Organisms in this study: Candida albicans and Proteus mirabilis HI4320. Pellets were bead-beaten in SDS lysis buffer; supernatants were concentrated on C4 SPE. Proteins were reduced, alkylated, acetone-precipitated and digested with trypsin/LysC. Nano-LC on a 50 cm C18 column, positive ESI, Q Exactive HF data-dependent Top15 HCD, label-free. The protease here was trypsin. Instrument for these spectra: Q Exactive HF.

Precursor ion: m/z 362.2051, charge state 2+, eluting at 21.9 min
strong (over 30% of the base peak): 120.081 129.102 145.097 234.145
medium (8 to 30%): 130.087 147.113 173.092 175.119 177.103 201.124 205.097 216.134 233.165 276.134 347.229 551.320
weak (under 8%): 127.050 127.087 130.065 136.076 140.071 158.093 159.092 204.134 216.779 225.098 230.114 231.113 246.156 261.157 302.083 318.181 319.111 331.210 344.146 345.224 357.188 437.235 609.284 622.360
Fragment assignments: Imm-F at 120.081, y1-H2O at 129.102, y1-NH3 at 130.087, a2 at 145.097, y1 at 147.113, b2 at 173.092, int(GF-CO) at 177.103, int(IS) at 201.124, int(GF) at 205.097, y2-H2O at 216.134, b3 at 230.114, y2 at 234.145, int(AGF) at 276.134, int(GFI) at 318.181, y3 at 347.229, y5 at 551.320, y6 at 622.360
Top candidate: TAGFISK, very high
Mods: none
Calculated monoisotopic mass: 722.3963 Da
Error: -0.9 ppm
Matched intensity: 79%
Backbone bonds with an ion: 6 of 6
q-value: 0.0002
Neutral mass: 722.396 Da